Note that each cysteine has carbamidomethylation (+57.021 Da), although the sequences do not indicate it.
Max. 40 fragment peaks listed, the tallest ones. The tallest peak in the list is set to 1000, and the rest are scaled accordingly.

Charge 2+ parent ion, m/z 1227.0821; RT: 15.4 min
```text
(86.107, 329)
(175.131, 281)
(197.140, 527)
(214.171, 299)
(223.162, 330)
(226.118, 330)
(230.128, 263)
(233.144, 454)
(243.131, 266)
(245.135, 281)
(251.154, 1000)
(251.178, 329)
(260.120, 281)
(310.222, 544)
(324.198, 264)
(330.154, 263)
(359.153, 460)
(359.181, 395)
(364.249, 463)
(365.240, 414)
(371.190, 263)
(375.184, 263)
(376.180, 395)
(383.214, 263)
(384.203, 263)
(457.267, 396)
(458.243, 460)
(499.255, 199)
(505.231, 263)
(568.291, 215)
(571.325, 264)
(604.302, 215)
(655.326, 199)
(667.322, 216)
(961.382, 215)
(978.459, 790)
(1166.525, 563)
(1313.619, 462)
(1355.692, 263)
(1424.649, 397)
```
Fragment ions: 457.267 -> y4, 604.302 -> y5, 978.459 -> y8, 1166.525 -> y10, 1313.619 -> y11, 359.153 -> b3, 571.325 -> b5, 383.214 -> y3-NH3, 1424.649 -> y12-NH3, 371.190 -> LEQ internal
Possible peptides:
  TEQVLEQIAQFGMPNYFGPQR: 90%
Modifications: none; Chemical formula: C110H165N29O33S; Calculated monoisotopic mass: 2452.1845 Da; Mass error: -14.2 ppm; Matched intensity: 28%; Bond coverage: 7 of 20; Neutral mass: 2452.150 Da; Order not fixed by the main ion series: T1-Q3, V4-L5, E6-Q10, G12-M13, P14-Y16, G18-R21

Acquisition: The study profiles the whole proteomes of 7 Helicobacter pylori strains by LC-MS/MS. It searches the data against a non-redundant tryptic peptide database built from 52 sequenced H. pylori genomes, so that strains without a sequenced genome can also be analysed. Strains are clustered by proteome profile and compared with genome-based clustering, and phosphorylation sites are identified. The sample: organism: Helicobacter pylori. Digested with trypsin.